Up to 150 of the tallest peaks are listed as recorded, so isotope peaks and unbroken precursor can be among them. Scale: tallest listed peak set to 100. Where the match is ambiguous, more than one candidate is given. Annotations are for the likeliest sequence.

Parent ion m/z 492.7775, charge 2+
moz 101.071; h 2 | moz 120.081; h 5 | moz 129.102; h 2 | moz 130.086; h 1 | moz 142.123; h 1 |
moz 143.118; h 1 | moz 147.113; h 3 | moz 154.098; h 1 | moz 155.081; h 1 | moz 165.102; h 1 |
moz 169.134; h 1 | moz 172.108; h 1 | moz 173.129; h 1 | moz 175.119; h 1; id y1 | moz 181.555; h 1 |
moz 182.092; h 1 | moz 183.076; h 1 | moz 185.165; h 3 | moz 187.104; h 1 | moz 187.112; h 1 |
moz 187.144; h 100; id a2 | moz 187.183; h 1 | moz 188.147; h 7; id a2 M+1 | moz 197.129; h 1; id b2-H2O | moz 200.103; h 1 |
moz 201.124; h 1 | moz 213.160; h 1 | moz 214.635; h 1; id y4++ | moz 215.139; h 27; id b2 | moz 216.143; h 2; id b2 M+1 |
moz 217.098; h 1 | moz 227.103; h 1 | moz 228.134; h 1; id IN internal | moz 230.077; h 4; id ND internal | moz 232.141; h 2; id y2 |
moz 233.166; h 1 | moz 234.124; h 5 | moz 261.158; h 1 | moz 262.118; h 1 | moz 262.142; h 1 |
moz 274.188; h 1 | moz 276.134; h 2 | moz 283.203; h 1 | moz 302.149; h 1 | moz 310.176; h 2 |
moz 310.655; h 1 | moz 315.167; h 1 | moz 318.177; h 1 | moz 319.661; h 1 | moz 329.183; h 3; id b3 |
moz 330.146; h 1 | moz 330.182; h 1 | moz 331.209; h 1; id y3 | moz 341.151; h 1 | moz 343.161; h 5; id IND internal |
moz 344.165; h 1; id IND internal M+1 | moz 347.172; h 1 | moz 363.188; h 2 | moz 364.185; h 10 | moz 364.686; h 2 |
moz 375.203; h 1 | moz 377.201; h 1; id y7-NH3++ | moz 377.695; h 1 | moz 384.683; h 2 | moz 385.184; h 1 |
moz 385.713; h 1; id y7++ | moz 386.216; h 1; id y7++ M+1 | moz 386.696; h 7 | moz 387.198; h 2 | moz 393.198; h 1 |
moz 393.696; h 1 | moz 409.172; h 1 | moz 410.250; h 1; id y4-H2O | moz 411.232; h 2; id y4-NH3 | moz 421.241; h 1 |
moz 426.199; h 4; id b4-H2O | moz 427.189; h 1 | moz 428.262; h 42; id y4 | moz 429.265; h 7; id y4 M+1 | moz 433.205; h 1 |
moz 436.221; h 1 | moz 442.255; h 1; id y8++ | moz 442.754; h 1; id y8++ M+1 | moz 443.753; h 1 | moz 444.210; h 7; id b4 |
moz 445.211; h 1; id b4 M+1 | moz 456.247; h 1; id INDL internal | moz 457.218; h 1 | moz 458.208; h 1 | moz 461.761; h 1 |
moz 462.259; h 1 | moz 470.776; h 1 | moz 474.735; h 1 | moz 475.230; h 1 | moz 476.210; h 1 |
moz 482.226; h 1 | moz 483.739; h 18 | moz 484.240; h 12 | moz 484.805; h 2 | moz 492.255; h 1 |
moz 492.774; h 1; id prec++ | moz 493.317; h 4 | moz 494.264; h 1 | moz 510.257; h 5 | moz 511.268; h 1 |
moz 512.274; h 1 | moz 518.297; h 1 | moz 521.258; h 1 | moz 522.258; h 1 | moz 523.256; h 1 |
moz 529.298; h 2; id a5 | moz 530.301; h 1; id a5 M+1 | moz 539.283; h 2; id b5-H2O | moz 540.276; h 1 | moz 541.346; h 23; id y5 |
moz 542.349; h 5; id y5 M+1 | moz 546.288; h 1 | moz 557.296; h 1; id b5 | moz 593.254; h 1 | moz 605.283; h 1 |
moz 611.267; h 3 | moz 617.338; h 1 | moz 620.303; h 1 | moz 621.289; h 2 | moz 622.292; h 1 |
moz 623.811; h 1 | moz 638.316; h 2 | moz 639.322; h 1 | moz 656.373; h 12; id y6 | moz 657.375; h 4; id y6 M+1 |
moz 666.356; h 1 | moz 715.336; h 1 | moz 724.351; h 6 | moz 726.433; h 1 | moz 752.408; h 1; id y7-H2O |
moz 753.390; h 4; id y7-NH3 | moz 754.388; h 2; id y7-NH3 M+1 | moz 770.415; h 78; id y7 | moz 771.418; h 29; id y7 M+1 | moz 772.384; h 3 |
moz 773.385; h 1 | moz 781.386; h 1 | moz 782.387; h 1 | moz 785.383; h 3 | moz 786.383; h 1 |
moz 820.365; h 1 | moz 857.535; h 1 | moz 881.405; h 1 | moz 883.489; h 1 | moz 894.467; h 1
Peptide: TINDLPVGR
Confidence in the match: medium, 75%
Alternatives: TLNDLPVGR - very low, 25%

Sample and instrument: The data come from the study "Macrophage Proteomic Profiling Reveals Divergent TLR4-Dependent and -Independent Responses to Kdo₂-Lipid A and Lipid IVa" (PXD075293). Sample source (organism): Mus musculus. Sample details: strain: immortalized bone-marrow-derived macrophages (iBMDM); material: cells; genotype: wild type; treatment: Pam3CSK4 priming then transfected Kdo2-lipid A (double stimulation); time: 6 h priming then 24 h transfection. Digest: trypsin. Measured on LTQ Orbitrap Elite (HCD).